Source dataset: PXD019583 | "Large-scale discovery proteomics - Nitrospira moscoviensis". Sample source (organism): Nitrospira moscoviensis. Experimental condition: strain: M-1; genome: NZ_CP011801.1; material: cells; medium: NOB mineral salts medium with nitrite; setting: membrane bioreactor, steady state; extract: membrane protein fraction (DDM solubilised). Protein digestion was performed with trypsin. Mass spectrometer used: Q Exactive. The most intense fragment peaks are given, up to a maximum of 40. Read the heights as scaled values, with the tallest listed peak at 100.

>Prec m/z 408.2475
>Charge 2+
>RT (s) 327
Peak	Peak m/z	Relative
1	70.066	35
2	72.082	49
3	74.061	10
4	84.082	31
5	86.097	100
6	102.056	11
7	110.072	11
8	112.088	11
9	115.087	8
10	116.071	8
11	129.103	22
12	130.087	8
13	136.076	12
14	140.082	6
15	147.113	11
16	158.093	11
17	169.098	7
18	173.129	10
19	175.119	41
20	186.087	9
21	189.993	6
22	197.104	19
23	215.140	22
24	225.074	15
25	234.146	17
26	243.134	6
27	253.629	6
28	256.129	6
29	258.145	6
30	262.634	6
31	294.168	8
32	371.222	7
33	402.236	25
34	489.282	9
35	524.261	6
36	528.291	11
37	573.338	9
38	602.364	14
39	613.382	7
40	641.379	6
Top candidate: GRLNSLR
Certainty: confident
Close rivals: none close
Elemental formula: C33H62N14O10
Calculated monoisotopic mass: 814.4773 Da
Precursor mass error: +3.8 ppm
Share of listed intensity explained: 38%
Bonds covered: 4 of 6
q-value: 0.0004
Protein match: ATP synthase subunit delta (atpH, A0A0K2G789)
Position in protein: 186-192
Fragment assignments: 175.119 is y1, 489.282 is y4, 602.364 is y5, 528.291 is b5, 641.379 is b6, 158.093 is y1-NH3, 371.222 is y6-NH3²⁺, 197.104 is b2-NH3, 613.382 is a6, 86.097 is immonium L/I, 112.088 is immonium R-NH3